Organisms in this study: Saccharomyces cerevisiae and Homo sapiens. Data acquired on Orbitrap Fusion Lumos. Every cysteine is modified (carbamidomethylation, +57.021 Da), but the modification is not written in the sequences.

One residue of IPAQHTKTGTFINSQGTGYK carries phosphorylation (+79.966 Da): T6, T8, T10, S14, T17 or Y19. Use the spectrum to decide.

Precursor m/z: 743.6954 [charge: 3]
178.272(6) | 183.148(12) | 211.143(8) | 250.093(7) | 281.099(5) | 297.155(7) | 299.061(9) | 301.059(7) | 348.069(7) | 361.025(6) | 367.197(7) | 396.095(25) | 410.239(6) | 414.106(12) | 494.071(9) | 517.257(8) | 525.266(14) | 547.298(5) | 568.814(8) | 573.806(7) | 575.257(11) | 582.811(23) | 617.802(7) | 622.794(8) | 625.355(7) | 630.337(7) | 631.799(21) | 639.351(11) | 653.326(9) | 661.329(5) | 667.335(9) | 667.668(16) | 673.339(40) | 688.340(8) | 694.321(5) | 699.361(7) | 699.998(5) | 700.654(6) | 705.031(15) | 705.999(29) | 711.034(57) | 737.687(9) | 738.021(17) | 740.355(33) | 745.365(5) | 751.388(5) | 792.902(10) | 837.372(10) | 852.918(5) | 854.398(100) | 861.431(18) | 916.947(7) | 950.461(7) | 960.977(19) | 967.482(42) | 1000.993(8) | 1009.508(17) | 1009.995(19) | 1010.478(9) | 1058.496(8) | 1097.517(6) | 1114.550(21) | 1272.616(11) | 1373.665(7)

The answer is T6, corresponding to IPAQHT[Phospho]KTGTFINSQGTGYK. y14++ at 751.388 and y13 at 1373.665 can be explained by T6 but not by T8. Compatible with y14++ at 751.388, y12 at 1272.616 and y13 at 1373.665: T6. Not compatible: T10. Supporting ion data: y7 at 740.355, y8 at 854.398 and y9 at 967.482. Fit: T6, not S14.

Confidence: very likely
Fragment assignments:
m/z 367.197: y3
m/z 525.266: y5
m/z 653.326: y6
m/z 740.355: y7
m/z 854.398: y8
m/z 967.482: y9
m/z 1114.550: y10
m/z 1272.616: y12
m/z 1373.665: y13
m/z 751.388: y14++
m/z 1058.496: y19++
m/z 705.999: y19+++
m/z 211.143: b2
m/z 410.239: b4
m/z 547.298: b5
m/z 631.799: b11++
m/z 688.340: b12++
m/z 745.365: b13++
m/z 837.372: y8-NH3
m/z 950.461: y9-NH3
m/z 792.902: y15-H3PO4++
m/z 861.431: y16-H3PO4++
m/z 960.977: y18-H3PO4++
m/z 1009.508: y19-H3PO4++
m/z 630.337: b6-H3PO4
m/z 1097.517: b10-H2O
m/z 582.811: b11-H3PO4++
m/z 622.794: b11-H2O++
m/z 639.351: b12-H3PO4++
m/z 183.148: a2
m/z 711.034: p-H3PO4+++
m/z 737.687: p-H2O+++
m/z 738.021: p-NH3+++
m/z 297.155: PAQ internal
m/z 1009.995: y19-H3PO4++ M+1